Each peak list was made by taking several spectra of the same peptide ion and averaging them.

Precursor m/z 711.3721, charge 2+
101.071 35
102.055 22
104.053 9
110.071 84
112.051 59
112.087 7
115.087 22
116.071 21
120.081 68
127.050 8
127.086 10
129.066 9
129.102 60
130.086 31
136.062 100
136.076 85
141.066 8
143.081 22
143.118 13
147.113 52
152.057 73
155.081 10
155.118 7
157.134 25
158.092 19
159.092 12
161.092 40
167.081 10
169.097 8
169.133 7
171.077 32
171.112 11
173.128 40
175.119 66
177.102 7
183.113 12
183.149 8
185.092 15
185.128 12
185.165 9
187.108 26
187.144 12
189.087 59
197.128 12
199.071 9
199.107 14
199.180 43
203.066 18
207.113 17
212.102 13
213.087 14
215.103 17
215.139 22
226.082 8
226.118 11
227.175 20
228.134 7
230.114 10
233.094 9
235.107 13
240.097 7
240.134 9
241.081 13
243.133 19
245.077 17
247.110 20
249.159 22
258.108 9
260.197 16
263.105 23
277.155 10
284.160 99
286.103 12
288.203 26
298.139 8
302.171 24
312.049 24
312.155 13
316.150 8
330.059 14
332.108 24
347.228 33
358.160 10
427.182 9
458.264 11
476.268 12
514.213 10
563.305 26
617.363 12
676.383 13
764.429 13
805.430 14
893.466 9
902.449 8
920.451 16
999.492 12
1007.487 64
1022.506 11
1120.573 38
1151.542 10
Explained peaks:
- imm. E, 102.055
- y1-H2O, 129.102
- y1-NH3, 130.086
- y1, 147.113
- a2, 161.092
- b2-H2O, 171.077
- b2, 189.087
- y2, 260.197
- b3-H2O, 284.160
- int. LSD-H2O, 298.139
- b3, 302.171
- int. LSD, 316.150
- int. SDE, 332.108
- y3, 347.228
- int. DEL, 358.160
- y4-H2O, 458.264
- y4, 476.268
- y5, 563.305
- y6, 676.383
- y7, 805.430
- y8-H2O, 902.449
- y8, 920.451
- y9, 1007.487
- y10, 1120.573
Potential peptides:
- TSILSDELSESLK [99%]
Mods: none; Formula: C60H104N14O25; Theoretical neutral mass: 1420.7297 Da; Matched intensity: 32%; Bonds covered: 11 of 12

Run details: The analysed material came from Escherichia coli. The fragments were produced by HCD.